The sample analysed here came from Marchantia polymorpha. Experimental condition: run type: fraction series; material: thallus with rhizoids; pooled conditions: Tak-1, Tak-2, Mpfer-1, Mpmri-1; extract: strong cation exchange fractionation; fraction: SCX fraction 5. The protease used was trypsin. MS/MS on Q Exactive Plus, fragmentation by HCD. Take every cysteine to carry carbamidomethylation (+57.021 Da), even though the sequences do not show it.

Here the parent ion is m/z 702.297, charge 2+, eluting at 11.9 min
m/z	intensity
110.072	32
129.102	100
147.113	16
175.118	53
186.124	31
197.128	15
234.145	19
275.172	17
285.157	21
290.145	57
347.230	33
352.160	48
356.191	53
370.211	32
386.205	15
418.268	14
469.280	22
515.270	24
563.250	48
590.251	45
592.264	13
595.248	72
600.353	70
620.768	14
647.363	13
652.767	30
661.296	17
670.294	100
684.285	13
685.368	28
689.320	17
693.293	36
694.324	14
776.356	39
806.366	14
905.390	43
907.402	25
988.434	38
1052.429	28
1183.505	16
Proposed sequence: VDHM(ox)ESVGQDDR
Probability correct: 99%
Other contenders: none close
PTMs: oxidation on M4; Calculated monoisotopic mass: 1402.5783 Da; Intensity explained: 53%; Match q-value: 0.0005; Source protein: J domain-containing protein (AXG93_2189s1230, A0A176WQV3); Protein's organism: Marchantia polymorpha; Measured neutral mass: 1402.579 Da; Residues whose order the peaks leave open: G8-D10
Peak labels: y1 = 175.118; y2 = 290.145; y5 = 590.251; y6 = 689.320; y7 = 776.356; y8 = 905.390; y9 = 1052.429; y10++ = 595.248; y11++ = 652.767; b3 = 352.160; y9-CH4SO = 988.434; y10-CH4SO++ = 563.250; precursor-CH4SO++ = 670.294; precursor-H2O++ = 693.293; internal-VGQ = 285.157; imm. H = 110.072